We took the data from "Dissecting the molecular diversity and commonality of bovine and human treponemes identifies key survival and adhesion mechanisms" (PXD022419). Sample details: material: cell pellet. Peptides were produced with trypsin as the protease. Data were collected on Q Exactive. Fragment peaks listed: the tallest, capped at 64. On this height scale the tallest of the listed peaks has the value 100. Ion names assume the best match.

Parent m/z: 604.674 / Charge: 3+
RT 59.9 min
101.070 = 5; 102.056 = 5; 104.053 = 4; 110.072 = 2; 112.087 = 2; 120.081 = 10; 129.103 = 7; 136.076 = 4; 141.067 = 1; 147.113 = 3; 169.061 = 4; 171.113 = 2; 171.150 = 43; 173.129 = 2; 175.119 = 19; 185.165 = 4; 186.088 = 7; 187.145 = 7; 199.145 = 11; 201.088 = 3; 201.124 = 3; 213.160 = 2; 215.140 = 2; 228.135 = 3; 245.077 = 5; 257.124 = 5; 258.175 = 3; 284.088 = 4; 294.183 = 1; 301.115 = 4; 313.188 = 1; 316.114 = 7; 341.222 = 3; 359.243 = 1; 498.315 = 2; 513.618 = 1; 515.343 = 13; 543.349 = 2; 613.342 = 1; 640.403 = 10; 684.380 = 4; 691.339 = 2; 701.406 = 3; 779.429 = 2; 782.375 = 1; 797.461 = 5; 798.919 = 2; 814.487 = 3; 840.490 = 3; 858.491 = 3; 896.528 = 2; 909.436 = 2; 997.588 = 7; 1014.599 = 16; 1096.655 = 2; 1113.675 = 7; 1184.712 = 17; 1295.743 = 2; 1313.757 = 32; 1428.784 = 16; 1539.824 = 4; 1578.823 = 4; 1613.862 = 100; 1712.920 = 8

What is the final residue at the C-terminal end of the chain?
It is arginine (R).

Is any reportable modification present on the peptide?
No reportable modification.

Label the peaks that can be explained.
101.070 = imm(Q), 102.056 = imm(E), 112.087 = imm(R-NH3), 171.113 = int(AV), 171.150 = a2, 173.129 = int(VT-CO), 175.119 = y1, 185.165 = int(VI-CO), 186.088 = int(GQ), 199.145 = b2, 201.088 = int(EA), 201.124 = int(VT), 213.160 = int(VI), 245.077 = int(DE), 258.175 = y4++, 301.115 = int(GQD), 316.114 = int(DEA), 498.315 = y4-NH3, 515.343 = y4, 613.342 = y5-NH3, 684.380 = y6-NH3, 701.406 = y6, 797.461 = y7-NH3, 798.919 = y15-NH3++, 814.487 = y7, 896.528 = y8-NH3, 997.588 = y9-NH3, 1014.599 = y9, 1096.655 = y10-NH3, 1113.675 = y10, 1184.712 = y11, 1295.743 = y12-H2O, 1313.757 = y12, 1428.784 = y13, 1539.824 = y14-NH3, 1613.862 = y15, 1712.920 = y16

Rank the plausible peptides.
VVGQDEAVTVIADAIRR
Estimated confidence: 0.99
Lower-ranked matches: -